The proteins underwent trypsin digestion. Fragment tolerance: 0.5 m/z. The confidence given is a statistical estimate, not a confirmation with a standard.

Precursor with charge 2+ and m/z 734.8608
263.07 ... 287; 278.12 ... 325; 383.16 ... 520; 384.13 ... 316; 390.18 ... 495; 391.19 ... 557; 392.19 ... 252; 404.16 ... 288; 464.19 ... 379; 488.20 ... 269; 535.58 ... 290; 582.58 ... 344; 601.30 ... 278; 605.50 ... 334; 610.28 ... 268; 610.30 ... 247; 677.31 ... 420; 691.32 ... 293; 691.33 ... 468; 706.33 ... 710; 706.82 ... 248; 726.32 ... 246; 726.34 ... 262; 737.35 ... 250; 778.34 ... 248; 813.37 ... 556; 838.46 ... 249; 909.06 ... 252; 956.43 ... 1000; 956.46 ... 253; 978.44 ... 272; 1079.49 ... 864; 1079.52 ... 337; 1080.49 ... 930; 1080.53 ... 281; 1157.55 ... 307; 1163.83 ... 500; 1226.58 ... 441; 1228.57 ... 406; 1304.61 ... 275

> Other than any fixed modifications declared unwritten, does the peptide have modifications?
Yes. Mods: a diglycine remnant of ubiquitin on K1.

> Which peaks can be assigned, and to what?
278.12: y2 +MK, 464.19: y4 +AD, 691.33: y6 +VQ, 978.44: y9 +DAT, 1079.49: y10 +T, 1226.58: y11 +F, 390.18: b2 +K(+114.04)F, 677.31: b5 +TDA, 778.34: b6 +T, 1304.61: b11-18

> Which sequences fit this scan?
K(+114.04)FTDATVQADMK [firm]

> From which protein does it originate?
Heat shock protein 70 (Q6WGI4), residues 58 to 69.